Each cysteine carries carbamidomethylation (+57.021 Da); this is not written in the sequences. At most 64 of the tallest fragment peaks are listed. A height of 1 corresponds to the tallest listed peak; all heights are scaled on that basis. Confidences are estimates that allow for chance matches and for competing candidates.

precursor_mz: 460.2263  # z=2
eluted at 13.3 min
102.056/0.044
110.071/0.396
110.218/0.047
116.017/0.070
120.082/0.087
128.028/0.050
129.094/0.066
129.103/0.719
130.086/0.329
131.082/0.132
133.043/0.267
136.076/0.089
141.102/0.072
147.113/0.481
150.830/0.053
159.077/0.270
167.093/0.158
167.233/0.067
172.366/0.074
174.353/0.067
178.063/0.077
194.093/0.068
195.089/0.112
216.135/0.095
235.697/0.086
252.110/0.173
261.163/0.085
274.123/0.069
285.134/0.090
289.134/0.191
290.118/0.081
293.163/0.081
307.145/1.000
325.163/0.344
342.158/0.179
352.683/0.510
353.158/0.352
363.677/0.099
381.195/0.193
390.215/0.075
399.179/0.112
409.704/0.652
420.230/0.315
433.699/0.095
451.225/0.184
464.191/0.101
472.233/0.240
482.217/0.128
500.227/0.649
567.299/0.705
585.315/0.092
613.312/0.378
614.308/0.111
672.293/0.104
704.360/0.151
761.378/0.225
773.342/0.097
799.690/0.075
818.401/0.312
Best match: TGGHFICK
Match confidence: 0.99
Modified residues: only the fixed ones
Molecular formula: C40H62N12O11S
Theoretical neutral mass: 918.4382 Da
Mass error: -0.1 ppm
Share of listed intensity explained: 86%
Bonds covered: 7 of 7
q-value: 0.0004
Protein's organism: Homo sapiens
Matched peaks: 147.113 = y1; 307.145 = y2; 420.230 = y3; 567.299 = y4; 704.360 = y5; 352.683 = y5^2; 761.378 = y6; 381.195 = y6^2; 818.401 = y7; 409.704 = y7^2; 159.077 = b2; 353.158 = b4; 500.227 = b5; 613.312 = b6; 773.342 = b7; 129.103 = y1-H2O; 130.086 = y1-NH3; 289.134 = y2-H2O; 290.118 = y2-NH3; 482.217 = b5-H2O; 131.082 = a2; 325.163 = a4; 472.233 = a5; 585.315 = a6; 451.225 = parent-H2O^2; 167.093 = GH-CO internal; 195.089 = GH internal; 252.110 = GGH internal; 261.163 = FI internal; 274.123 = IC internal; 285.134 = HF internal; 342.158 = GHF internal; 399.179 = GGHF internal; 110.071 = Imm-H; 120.082 = Imm-F; 133.043 = Imm-C(cam)

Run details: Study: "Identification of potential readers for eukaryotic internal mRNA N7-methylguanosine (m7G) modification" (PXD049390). This one is from Homo sapiens. Experimental condition: strain: HepG2; material: cell lysate; extract: biotinylated RNA probe streptavidin pull-down; fraction: gel band 03. Digest: trypsin. Data were collected on Orbitrap Fusion Lumos.